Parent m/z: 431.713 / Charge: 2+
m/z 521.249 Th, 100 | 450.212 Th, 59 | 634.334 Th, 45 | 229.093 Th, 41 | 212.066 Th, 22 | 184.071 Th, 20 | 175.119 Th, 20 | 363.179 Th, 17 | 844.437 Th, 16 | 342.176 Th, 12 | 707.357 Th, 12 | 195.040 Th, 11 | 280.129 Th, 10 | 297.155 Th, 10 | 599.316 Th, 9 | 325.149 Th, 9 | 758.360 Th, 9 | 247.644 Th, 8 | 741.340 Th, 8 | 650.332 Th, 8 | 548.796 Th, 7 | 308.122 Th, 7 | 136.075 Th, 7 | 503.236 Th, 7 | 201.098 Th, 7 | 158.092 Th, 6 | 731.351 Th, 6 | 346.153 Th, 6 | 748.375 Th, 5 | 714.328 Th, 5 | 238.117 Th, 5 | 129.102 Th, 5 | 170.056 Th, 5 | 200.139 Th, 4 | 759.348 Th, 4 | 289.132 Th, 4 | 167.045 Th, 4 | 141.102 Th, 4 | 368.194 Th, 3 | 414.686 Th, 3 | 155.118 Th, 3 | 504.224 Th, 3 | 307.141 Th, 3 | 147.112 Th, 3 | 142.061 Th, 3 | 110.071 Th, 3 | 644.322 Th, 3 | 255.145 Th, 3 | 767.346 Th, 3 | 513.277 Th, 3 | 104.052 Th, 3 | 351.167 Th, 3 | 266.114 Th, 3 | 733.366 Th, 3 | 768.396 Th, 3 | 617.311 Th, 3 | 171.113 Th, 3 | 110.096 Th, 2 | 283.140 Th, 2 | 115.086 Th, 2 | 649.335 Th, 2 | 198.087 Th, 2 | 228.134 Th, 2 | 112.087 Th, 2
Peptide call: NNLASGMR [0.99]
Modified residues: none | Formula: C33H59N13O12S | Calculated monoisotopic mass: 861.4127 Da | Matched intensity: 62% | Bond coverage: 6 of 7 | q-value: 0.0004 | Observed mass: 861.411 Da | Order not shown by the fragments: G6-M7
Peak assignments: 104.052 [immonium M] | 112.087 [immonium R-NH3] | 158.092 [y1-NH3+] | 175.119 [y1+] | 200.139 [int. NL-CO] | 201.098 [a2+] | 212.066 [b2-NH3+] | 228.134 [int. NL] | 229.093 [b2+] | 289.132 [y2-NH3+] | 325.149 [b3-NH3+] | 342.176 [b3+] | 346.153 [y3-NH3+] | 363.179 [y3+] | 450.212 [y4+] | 503.236 [y5-H2O+] | 504.224 [y5-NH3+] | 521.249 [y5+] | 617.311 [y6-NH3+] | 634.334 [y6+] | 731.351 [y7-NH3+] | 748.375 [y7+]

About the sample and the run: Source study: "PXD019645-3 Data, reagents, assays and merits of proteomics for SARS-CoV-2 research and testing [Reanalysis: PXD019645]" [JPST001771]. Sample conditions: material: cells. The sample was digested using trypsin. The spectra were recorded on Orbitrap Fusion Lumos.